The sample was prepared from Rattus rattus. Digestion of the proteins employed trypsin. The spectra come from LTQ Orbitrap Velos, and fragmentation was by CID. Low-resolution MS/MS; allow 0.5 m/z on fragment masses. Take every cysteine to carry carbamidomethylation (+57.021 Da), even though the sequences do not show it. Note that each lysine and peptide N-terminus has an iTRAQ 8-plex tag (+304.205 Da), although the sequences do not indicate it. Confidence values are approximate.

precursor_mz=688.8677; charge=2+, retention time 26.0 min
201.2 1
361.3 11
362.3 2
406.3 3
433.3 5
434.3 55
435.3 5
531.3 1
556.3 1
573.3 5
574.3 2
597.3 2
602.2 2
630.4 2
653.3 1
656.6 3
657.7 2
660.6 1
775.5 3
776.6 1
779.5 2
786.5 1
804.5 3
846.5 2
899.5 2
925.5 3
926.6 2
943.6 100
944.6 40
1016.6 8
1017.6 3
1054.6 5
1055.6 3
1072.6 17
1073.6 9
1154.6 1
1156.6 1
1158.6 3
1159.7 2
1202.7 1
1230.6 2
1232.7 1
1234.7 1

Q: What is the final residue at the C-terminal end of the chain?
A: It is arginine (R).

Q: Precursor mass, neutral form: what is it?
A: 1375.721 Da, from (m/z − 1.00728) × 2.

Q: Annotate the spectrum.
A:
- 361.3: y3+ +SVR
- 573.3: y5+ +PD
- 775.5: y7+ +TT
- 943.6: y9+ +PA
- 434.3: b1+ +E
- 804.5: b5+
- 1016.6: b7+ +PD
- 1202.7: b9+ +SV
- 925.5: y9-H2O+
- 786.5: b5-H2O+
- 406.3: a1+
- 362.3: y3+ isotope
- 435.3: b1+ isotope
- 776.6: y7+ isotope
- 944.6: y9+ isotope
- 1017.6: b7+ isotope

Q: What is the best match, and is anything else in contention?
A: EPATTPDSVR - confident

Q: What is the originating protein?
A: TAF6-like RNA polymerase II p300/CBP-associated factor-associated factor 65 kDa subunit 6L (Taf6l, A0A9K3Y8B8, Rattus norvegicus), residues 480 to 489.

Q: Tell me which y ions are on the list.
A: y3, y5, y7 and y9.

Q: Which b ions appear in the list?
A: b1, b5, b7 and b9.

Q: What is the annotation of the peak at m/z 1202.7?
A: The peak at m/z 1202.7 is b9+: the first 9 residues (EPATTPDSV), charge 1+.